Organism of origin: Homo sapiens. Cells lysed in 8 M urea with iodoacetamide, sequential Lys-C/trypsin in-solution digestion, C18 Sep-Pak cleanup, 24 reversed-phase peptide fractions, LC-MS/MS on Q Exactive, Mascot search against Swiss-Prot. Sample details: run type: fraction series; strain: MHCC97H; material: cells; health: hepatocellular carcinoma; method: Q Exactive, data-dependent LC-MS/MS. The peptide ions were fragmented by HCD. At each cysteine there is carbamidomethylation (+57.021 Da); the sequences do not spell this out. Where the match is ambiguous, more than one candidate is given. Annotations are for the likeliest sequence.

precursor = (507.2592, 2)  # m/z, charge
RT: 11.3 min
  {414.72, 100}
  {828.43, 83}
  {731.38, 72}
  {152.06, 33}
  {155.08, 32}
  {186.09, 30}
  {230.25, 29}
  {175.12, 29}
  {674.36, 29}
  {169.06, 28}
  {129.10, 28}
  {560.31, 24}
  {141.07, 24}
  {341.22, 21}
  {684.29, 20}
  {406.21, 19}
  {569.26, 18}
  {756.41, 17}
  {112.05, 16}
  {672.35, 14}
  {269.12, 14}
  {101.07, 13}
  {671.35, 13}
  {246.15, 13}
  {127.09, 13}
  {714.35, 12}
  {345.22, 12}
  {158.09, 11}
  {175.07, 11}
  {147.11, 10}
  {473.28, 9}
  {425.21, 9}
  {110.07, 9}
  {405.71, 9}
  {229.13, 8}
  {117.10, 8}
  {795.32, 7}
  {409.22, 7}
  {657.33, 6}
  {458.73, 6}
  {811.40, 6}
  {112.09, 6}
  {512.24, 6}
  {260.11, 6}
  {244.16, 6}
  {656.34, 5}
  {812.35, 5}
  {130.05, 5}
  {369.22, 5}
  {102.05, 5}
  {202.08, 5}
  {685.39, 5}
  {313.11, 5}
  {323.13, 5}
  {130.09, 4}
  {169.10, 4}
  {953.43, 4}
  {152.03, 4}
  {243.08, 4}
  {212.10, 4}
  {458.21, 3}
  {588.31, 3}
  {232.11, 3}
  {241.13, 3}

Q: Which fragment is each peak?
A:
175.12 y1 +R
246.15 y2 +A
345.22 y3 +V
473.28 y4 +Q
560.31 y5 +S
674.36 y6 +N
731.38 y7 +G
828.43 y8 +P
414.72 y8^2
186.09 b2 +AN
229.13 y2-17
656.34 y6-18
657.33 y6-17
714.35 y7-17
811.40 y8-17
405.71 y8-18^2
406.21 y8-17^2
169.06 b2-17
323.13 b4-17
158.09 a2
127.09 int. PG-28
155.08 int. PG
202.08 int. NS
212.10 int. NP
269.12 int. NPG
101.07 imm(Q)
112.09 imm(R-17)

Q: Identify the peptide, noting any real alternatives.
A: ANPGNSQVAR
Reliability: firm, 99%

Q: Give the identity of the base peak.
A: m/z 414.72 is labelled y8^2, which refers to the last 8 residues (PGNSQVAR), charge 2+.

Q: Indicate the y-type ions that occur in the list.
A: y1, y2, y3, y4, y5, y6, y7 and y8.

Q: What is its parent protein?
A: Importin subunit beta-1 (KPNB1, Q14974), residues 45 to 54.

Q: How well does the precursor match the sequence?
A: With a calculated m/z of 507.2598, the error comes to -1.1 ppm.